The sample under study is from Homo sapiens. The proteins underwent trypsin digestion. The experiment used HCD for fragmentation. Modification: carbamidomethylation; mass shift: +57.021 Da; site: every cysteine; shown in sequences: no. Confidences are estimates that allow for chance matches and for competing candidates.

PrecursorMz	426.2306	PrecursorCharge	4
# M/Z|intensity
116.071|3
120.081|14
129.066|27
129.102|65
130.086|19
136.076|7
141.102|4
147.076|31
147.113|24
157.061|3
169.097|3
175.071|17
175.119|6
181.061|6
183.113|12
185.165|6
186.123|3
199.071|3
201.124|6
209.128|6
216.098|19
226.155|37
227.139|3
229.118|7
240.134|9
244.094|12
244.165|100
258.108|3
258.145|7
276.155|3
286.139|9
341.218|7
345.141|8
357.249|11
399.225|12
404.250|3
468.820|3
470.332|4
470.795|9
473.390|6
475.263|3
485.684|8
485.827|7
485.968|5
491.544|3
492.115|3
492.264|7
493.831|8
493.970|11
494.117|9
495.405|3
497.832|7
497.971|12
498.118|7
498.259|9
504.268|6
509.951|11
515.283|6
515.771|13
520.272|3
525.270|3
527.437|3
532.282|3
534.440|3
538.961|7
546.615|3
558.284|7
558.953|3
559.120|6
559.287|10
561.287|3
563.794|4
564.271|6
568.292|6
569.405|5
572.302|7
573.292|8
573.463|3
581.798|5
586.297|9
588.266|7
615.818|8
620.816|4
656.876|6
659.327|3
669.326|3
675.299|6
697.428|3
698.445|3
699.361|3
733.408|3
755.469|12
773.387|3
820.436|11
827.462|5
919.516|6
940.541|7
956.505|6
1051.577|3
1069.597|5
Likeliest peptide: SSSQEKN[+0.9840]GKGEVIIPK
Probability correct: 0.98
Other candidates: none
Mods: deamidation on N7
Precursor error: -0.7 ppm
Matched intensity: 46%
Bond coverage: 11 of 15
Observed mass: 1700.893 Da
Order not fixed by the main ion series: S3-Q4, E5-N7, G8-K9
Interpreted peaks: 244.165 [y2], 129.102 [y1-H2O], 226.155 [y2-H2O], 147.076 [a2], 147.113 [y1], 130.086 [y1-NH3], 175.071 [b2], 244.094 [b3-H2O], 755.469 [y7], 399.225 [int(GEVI)], 509.951 [y14+++], 357.249 [y3], 470.795 [y9++], 286.139 [int(GEV)], 345.141 [int(SQE)], 538.961 [y15+++], 656.876 [y12++], 569.405 [y5], 470.332 [y4], 227.139 [y2-NH3], 157.061 [b2-H2O], 698.445 [y6]